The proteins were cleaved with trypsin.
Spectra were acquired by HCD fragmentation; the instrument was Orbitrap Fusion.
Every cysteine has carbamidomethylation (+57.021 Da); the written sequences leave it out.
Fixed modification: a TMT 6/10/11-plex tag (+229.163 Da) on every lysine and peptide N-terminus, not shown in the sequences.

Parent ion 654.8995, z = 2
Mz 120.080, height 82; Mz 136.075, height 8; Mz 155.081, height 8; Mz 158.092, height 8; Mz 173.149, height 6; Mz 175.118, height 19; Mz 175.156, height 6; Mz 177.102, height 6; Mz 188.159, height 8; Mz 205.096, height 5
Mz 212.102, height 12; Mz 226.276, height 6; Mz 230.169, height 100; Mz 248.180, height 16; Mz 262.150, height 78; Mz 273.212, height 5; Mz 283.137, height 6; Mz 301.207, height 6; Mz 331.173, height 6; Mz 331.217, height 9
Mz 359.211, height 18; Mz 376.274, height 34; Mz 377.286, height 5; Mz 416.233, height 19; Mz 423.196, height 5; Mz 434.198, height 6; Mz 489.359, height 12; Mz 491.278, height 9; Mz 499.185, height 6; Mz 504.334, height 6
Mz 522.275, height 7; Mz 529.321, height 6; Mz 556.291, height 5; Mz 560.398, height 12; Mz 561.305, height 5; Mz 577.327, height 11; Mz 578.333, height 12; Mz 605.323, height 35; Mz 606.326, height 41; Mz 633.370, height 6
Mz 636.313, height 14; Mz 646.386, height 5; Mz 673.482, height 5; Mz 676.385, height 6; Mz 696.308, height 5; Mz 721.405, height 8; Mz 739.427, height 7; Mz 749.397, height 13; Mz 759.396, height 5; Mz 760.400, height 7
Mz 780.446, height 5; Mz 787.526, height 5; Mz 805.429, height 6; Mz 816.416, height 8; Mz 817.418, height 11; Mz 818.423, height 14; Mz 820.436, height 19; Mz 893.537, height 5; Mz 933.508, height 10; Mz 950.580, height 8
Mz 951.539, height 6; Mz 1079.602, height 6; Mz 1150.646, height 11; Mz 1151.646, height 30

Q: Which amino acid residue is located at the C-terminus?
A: K = lysine.

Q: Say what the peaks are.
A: 376.274 = y1 +K | 489.359 = y2 +L | 560.398 = y3 +A | 673.482 = y4 +L | 787.526 = y5 +N | 950.580 = y6 +Y | 359.211 = b1 +E | 522.275 = b2 +Y | 636.313 = b3 +N | 749.397 = b4 +L | 820.436 = b5 +A | 933.508 = b6 +L | 331.217 = a1 | 721.405 = a4 | 646.386 = parent-17^2 | 136.075 = Y immonium | 230.169 = whole tag

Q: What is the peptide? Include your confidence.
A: EYNLALK [secure, 99%]